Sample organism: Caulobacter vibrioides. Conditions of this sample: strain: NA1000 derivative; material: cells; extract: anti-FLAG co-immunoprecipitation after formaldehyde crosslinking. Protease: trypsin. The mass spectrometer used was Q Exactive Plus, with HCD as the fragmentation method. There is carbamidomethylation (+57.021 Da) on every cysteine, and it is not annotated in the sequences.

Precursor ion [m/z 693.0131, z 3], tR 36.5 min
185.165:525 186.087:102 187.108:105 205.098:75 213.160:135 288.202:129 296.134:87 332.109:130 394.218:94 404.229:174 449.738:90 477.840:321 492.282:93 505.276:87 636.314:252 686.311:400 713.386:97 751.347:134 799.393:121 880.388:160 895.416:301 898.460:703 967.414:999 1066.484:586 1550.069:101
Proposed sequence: LVKGEGEGQIVSEDMTWAK
Estimated probability: 99%
Modified residues: none; Theoretical neutral mass: 2076.0198 Da; Precursor error: -1.1 ppm; Bond coverage: 10 of 18; Taxon: Caulobacter vibrioides; Neutral mass: 2076.017 Da
Labelled peaks: 967.41 [y(8)] | 898.46 [b(9)] | 1066.48 [y(9)] | 185.17 [a(2)] | 636.31 [y(5)] | 404.23 [y(3)] | 880.39 [y(7)] | 213.16 [b(2)] | 751.35 [y(6)] | 332.11 [int(SED)] | 187.11 [int(VS)] | 186.09 [int(GQ)] | 713.39 [b(7)] | 449.74 [b(9)²⁺] | 505.28 [y(4)]